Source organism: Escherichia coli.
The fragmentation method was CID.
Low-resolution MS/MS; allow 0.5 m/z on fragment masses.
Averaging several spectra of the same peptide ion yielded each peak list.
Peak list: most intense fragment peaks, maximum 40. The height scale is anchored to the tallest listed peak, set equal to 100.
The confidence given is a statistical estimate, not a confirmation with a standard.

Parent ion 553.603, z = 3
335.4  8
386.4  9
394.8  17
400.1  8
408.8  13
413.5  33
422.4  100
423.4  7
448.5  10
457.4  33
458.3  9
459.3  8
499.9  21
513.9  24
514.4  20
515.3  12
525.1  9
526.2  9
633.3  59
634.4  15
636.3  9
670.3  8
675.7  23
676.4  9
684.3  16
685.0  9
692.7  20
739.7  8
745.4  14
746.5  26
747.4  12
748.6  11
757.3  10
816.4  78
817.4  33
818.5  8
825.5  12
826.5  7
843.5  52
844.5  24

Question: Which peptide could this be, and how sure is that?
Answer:
1. YQQHGMAPLTQEQK 0.99

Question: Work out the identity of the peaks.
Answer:
633.3,y5
746.5,y6
843.5,y7
422.4,y7^2
745.4,b6
816.4,b7
408.8,b7^2
457.4,b8^2
513.9,b9^2
825.5,y7-18
634.4,y5 M+1
747.4,y6 M+1
817.4,b7 M+1
844.5,y7 M+1